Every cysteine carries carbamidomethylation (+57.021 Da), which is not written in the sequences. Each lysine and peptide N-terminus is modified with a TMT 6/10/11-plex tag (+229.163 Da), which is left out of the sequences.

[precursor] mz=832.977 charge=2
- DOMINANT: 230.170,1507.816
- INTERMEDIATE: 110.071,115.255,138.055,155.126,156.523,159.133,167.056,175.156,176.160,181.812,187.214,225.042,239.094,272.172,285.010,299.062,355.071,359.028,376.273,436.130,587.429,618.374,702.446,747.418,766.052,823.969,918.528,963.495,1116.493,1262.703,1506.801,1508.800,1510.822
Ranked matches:
1. KDTDENQK | 0.98
PTMs: only the fixed ones | Chemical formula: C62[13C]12H124N15[15N]3O24 | Calculated mass: 1663.9349 Da | Intensity explained: 40% | Bonds covered: 5 of 7 | Organism: Canis lupus | Neutral mass: 1663.939 Da | Specificity: one end was not made by the enzyme | Order not fixed by the main ion series: T3-D4, N6-Q7
Matched peaks: cleaved tag 230.170, y1 376.273, b1 587.429, y3 618.374, b2 702.446, y4 747.418, precursor-H2O++ 823.969, b4 918.528, y6 963.495

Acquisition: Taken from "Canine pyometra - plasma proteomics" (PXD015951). Organism(s): Canis lupus familiaris. The sample: material: blood plasma. enzyme=trypsin. The measurements were made on Q Exactive Plus.